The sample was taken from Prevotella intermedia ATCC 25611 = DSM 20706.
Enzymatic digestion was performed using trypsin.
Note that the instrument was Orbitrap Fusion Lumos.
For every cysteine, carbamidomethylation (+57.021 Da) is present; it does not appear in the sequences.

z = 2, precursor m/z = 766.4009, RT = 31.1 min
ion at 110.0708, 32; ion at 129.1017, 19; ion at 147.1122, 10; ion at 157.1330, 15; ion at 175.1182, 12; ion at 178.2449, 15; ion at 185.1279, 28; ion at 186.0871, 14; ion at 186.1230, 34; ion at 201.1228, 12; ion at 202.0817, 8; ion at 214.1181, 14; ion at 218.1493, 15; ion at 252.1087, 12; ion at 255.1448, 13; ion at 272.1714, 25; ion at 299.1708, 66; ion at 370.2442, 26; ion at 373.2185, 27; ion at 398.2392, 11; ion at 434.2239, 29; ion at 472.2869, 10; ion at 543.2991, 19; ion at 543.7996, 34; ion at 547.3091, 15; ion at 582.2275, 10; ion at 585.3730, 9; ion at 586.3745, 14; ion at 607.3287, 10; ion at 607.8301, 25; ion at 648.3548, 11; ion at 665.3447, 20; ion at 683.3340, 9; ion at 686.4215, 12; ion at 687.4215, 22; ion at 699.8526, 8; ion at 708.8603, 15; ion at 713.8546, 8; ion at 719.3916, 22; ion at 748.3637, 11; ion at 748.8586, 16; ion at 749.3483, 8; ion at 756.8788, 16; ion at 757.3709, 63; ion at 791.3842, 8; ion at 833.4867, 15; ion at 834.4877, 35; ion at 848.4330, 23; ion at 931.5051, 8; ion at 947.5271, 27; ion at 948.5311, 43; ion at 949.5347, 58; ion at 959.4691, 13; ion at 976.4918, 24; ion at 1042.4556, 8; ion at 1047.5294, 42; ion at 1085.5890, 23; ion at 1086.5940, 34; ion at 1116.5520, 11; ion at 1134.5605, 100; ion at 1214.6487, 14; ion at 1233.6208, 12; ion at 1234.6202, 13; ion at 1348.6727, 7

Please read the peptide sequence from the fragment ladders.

At charge 2+, a precursor m/z of 766.4009 gives a neutral mass of 1530.787 Da.

y ladder (C-terminus first), start = water + proton (19.018):
y1 147.1122: +128.0944 = K
y2 218.1493: +71.0371 = A
y4 434.2239: +216.0746 = perhaps D + T, or E + S (order unknown)
y5 547.3091: +113.0852 = L/I
y6 648.3548: +101.0457 = T
y7 719.3916: +71.0368 = A
y8 848.4330: +129.0414 = E
y9 976.4918: +128.0588 = Q
y10 1047.5294: +71.0376 = A
y11 1134.5605: +87.0311 = S
y12 1233.6208: +99.0603 = V
Between the last y ion and the whole peptide (MH+): 298.17 = an unread stretch

The b series is read from the N-terminus and starts from a proton (1.007):
b2 185.1279: +184.1206 = perhaps A + L/I (order unknown)
b3 299.1708: +114.0429 = N
b4 398.2392: +99.0684 = V

These singly charged ions give only part of the sequence: [gap 184.1206]NVSAQEATL[gap 216.0746]AK. Each L may be isoleucine.

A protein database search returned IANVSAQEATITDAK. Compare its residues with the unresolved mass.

IA weighs 184.121, for the gap of 184.1206.
TD weighs 216.075, for the gap of 216.0746.
The whole peptide comes to 1530.789 Da, against 1530.787 measured.

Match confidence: 0.99
Assignments:
- y1, 147.1122
- y2, 218.1493
- y4, 434.2239
- y5, 547.3091
- y6, 648.3548
- y7, 719.3916
- y8, 848.4330
- y9, 976.4918
- y10, 1047.5294
- y11, 1134.5605
- y12, 1233.6208
- b2, 185.1279
- b3, 299.1708
- b4, 398.2392
- y1-H2O, 129.1017
- y2-NH3, 201.1228
- y9-NH3, 959.4691
- y11-H2O, 1116.5520
- a2, 157.1330
- a4, 370.2442
- y12 isotope, 1234.6202